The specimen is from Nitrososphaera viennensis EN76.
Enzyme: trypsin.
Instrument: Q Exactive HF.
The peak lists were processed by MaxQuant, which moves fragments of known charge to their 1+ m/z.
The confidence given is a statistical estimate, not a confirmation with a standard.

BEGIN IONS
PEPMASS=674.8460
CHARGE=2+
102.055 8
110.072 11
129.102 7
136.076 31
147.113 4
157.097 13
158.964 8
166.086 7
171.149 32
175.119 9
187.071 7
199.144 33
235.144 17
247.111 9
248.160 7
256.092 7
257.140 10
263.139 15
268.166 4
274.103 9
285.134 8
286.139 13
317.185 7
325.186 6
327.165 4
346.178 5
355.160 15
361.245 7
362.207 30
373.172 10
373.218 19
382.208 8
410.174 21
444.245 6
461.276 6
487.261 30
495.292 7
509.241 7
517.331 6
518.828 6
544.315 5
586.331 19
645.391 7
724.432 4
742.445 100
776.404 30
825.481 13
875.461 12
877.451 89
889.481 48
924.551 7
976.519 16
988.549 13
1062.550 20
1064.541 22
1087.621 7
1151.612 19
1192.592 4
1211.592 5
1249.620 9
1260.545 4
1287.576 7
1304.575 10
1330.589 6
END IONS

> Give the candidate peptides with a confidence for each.
  VGESVTW(kyn)VNPTR 90%

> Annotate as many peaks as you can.
877.451 = y7+ | 487.261 = y4+ | 776.404 = y6+ | 373.218 = y3+ | 586.331 = y5+ | 976.519 = y8+ | 355.160 = b4-H2O+ | 157.097 = b2+ | 286.139 = b3+ | 373.172 = b4+ | 1249.620 = y11+ | 274.103 = GES internal | 175.119 = y1+ | 102.055 = imm. E | 129.102 = a2+ | 256.092 = GES-H2O internal | 1192.592 = y10+